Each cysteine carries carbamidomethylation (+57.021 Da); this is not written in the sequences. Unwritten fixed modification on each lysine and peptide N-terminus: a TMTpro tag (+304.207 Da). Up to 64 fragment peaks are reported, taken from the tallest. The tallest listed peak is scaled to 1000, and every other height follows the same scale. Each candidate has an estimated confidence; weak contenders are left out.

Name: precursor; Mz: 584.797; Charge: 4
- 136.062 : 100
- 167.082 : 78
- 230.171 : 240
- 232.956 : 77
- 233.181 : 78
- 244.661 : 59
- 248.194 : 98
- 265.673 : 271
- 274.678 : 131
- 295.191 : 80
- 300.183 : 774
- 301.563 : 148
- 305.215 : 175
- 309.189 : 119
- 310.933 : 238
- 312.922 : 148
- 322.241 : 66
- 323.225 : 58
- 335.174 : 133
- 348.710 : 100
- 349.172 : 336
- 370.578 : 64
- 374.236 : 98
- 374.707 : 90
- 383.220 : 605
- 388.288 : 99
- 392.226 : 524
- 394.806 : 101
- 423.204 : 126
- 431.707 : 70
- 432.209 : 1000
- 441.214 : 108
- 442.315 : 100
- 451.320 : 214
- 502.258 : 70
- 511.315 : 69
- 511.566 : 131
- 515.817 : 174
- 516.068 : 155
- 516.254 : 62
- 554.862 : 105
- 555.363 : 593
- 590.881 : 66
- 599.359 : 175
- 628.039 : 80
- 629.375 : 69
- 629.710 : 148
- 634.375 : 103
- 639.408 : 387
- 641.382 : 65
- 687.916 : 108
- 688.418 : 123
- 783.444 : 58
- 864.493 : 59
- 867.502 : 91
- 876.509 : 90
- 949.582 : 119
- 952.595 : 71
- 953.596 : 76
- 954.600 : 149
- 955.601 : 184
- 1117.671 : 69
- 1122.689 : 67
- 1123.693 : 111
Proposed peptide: S(+79.97)RS(+79.97)PS(+79.97)PAPEKK
Match confidence: 0.98
Elemental formula: C74[13C]21H164N19[15N]6O35P3
Calculated monoisotopic mass: 2335.1561 Da
Intensity explained: 21%
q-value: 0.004
Source protein: Serine/arginine repetitive matrix protein 1 (Srrm1, Q52KI8)
Organism: Mus musculus
Precursor neutral mass: 2335.159 Da
Marked peaks: 265.673 [b2-98^2], 305.215 [tag ion], 349.172 [b3-98^2], 370.578 [y4^3], 442.315 [y2^2], 451.320 [y1], 555.363 [y4^2], 590.881 [y5^2], 639.408 [y6^2]

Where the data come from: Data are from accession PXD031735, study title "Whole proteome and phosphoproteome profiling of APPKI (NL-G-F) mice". The sample was prepared from Mus musculus. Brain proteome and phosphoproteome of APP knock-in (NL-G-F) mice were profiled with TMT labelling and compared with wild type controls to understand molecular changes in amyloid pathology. Digest: trypsin. The peptide ions were fragmented by HCD; the mass spectrometer was Q Exactive HF.